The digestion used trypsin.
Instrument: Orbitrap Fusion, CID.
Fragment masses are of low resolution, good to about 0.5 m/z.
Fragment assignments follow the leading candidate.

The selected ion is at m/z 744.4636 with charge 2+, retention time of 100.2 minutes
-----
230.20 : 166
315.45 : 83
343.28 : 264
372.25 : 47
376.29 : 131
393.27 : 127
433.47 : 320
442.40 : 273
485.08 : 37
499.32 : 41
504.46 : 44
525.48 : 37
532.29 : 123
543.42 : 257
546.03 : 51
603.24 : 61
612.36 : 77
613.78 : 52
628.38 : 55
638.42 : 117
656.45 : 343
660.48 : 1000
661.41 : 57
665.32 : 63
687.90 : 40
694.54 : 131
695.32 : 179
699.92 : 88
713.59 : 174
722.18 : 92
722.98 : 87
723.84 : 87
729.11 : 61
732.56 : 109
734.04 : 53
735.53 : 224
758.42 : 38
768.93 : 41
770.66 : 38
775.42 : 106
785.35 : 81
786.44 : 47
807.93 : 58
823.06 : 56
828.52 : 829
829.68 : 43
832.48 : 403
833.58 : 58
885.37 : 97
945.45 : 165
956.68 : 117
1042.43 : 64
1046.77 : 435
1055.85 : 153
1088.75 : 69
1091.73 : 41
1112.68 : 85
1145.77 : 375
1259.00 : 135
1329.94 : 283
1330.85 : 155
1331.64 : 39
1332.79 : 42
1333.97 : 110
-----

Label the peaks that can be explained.
376.29 → y1
433.47 → y2
532.29 → y3
660.48 → y5
775.42 → y6
832.48 → y7
1046.77 → y9
1145.77 → y10
343.28 → b1
442.40 → b2
543.42 → b3
656.45 → b4
713.59 → b5
828.52 → b6
956.68 → b8
1112.68 → b10
758.42 → y6-NH3
525.48 → b3-H2O
638.42 → b4-H2O
315.45 → a1
735.53 → prec-H2O++
661.41 → y5 isotope
829.68 → b6 isotope
833.58 → y7 isotope

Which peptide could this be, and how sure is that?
{"[TMT6plex]-IVTLGDGAVGK[TMT6plex]": "99%"}

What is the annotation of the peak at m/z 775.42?
The annotation at m/z 775.42 is y6, which stands for the last 6 residues (DGAVGK), charge 1+.

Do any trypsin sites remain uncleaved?
No missed sites.

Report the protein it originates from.
Ras-related small GTPase (PAPYR_9381, A0ABQ8UCN6), residues 9 to 19.

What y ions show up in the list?
y1, y2, y3, y5, y6, y7, y9 and y10.